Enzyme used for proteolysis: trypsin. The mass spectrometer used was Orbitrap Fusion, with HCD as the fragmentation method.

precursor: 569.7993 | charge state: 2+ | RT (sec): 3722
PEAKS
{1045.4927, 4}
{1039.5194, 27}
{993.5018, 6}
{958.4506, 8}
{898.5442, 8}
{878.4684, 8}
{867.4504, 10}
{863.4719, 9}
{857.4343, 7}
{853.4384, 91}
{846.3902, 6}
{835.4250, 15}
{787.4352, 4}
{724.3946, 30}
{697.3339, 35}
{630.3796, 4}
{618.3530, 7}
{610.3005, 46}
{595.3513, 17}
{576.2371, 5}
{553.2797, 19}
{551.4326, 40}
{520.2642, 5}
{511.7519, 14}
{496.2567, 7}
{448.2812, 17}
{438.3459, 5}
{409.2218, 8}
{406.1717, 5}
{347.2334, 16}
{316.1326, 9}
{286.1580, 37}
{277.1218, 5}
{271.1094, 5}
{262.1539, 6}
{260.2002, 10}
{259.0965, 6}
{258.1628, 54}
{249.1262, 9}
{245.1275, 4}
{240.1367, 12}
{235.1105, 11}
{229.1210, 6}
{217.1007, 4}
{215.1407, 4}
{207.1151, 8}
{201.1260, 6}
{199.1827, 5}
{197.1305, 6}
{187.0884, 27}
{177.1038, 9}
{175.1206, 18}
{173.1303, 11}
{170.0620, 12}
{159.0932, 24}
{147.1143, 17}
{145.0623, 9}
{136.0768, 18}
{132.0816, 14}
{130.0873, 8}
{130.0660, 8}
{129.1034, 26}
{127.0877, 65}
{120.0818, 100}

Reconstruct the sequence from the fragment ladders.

The precursor ion at m/z 569.7993 carries charge 2+, so its neutral mass is 1137.584 Da.

Start at 19.018 (water plus a proton) and follow the y series from the C-terminus:
y1 147.1143: +128.0965 = K
y2 260.2002: +113.0859 = L/I
y3 347.2334: +87.0332 = S
y4 448.2812: +101.0478 = T
y5 595.3513: +147.0701 = F
y6 724.3946: +129.0433 = E
y7 853.4384: +129.0438 = E
y8 1039.5194: +186.0810 = W
Last y -> MH+ (whole peptide): 99.07 = V

Match = VWEEFTSLK, mass (calc.) = 1137.571 Da. The ladders do not distinguish L from I.

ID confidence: 99%
Fragment matches: 147.1143 -> y1, 260.2002 -> y2, 347.2334 -> y3, 448.2812 -> y4, 595.3513 -> y5, 724.3946 -> y6, 853.4384 -> y7, 1039.5194 -> y8, 520.2642 -> y8 2+, 286.1580 -> b2, 129.1034 -> y1-H2O, 130.0873 -> y1-NH3, 835.4250 -> y7-H2O, 511.7519 -> y8-NH3 2+, 258.1628 -> a2, 173.1303 -> internal-SL-CO, 201.1260 -> internal-SL, 249.1262 -> internal-FT, 259.0965 -> internal-EE, 277.1218 -> internal-EF, 316.1326 -> internal-WE, 120.0818 -> immonium F, 159.0932 -> immonium W